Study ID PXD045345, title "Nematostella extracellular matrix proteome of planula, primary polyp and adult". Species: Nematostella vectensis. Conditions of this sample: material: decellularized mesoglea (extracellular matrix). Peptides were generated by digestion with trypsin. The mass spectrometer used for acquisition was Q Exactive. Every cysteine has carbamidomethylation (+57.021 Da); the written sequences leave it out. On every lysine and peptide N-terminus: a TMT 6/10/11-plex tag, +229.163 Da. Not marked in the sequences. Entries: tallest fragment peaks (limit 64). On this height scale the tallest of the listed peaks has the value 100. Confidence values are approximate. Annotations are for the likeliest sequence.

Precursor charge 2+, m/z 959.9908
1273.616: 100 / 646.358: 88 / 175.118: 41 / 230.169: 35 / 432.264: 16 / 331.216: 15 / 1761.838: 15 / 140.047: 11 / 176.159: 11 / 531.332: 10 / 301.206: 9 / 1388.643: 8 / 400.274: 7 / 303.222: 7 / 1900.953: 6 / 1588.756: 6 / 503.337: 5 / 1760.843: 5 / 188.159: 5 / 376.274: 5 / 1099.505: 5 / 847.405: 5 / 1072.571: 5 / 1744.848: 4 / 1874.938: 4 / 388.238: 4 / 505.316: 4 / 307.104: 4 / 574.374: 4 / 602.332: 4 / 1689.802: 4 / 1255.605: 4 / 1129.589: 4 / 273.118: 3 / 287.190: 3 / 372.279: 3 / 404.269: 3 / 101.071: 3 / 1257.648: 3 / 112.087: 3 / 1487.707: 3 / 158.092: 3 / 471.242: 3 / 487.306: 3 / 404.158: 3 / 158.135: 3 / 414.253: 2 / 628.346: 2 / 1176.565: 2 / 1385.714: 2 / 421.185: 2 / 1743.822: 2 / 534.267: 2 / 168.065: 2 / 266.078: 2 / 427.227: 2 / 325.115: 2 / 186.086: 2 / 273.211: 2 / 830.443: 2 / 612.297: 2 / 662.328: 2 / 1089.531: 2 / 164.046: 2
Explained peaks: 175.118 -> y1; 421.185 -> y3; 534.267 -> y4; 662.328 -> y5; 847.405 -> y7; 1089.531 -> y9; 1176.565 -> y10; 1273.616 -> y11; 1388.643 -> y12; 1487.707 -> y13; 1588.756 -> y14; 331.216 -> b1; 432.264 -> b2; 531.332 -> b3; 646.358 -> b4; 830.443 -> b6; 1072.571 -> b8; 1129.589 -> b9; 1257.648 -> b10; 1385.714 -> b11; 1744.848 -> b14; 158.092 -> y1-NH3; 273.118 -> y2-NH3; 404.158 -> y3-NH3; 1255.605 -> y11-H2O; 414.253 -> b2-H2O; 628.346 -> b4-H2O; 303.222 -> a1; 404.269 -> a2; 503.337 -> a3; 186.086 -> GQ internal; 427.227 -> LGQQ internal; 612.297 -> PSELGQ internal; 101.071 -> immonium Q; 112.087 -> immonium R-NH3; 230.169 -> tag ion
Proposed sequence: TTVDPSELGQQIMDR
Certainty: near certain, 99%
Calculated monoisotopic mass: 1917.9669 Da | Explained intensity: 75% | Cleavages seen: 12 of 14 | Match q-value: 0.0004 | Source protein: VWFA domain-containing protein (NEMVEDRAFT_v1g207953, A7S7E3) | Protein positions: 5887-5901 | Organism: Nematostella vectensis | Precursor neutral mass: 1917.967 Da | Order taken from the database: E7-L8, M13-D14